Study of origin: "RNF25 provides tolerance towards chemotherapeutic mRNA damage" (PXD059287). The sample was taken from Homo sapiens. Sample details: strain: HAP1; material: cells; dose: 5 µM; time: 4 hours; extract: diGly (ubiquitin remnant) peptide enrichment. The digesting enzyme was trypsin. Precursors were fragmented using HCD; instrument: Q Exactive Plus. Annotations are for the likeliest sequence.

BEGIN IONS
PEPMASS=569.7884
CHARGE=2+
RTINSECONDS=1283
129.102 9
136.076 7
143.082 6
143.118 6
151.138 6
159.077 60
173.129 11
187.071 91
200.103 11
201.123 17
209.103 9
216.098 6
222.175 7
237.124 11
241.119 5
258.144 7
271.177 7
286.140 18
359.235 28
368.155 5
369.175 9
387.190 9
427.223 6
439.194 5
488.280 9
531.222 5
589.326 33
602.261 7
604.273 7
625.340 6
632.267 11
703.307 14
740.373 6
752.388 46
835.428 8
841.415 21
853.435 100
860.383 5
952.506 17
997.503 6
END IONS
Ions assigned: 136.076 (Y immonium); 151.138 (y1); 159.077 (a2); 173.129 (int. VT-CO); 187.071 (b2); 201.123 (int. VT); 209.103 (int. HA); 222.175 (y2); 258.144 (a3); 286.140 (b3); 359.235 (y3); 368.155 (int. TEH); 369.175 (b4-H2O); 387.190 (b4); 427.223 (y7++); 439.194 (int. TEHA); 488.280 (y4); 531.222 (int. YTEH); 589.326 (y5); 752.388 (y6); 835.428 (y7-H2O); 853.435 (y7); 952.506 (y8)
Suggested sequence: DAVTYTEHAK[Label:2H(4)] (confidence 99%)
Error: +1.6 ppm; Bonds covered: 8 of 9; Source protein: Histone H4 (H4C1, P62805); Position in protein: 69-78; Organism: Homo sapiens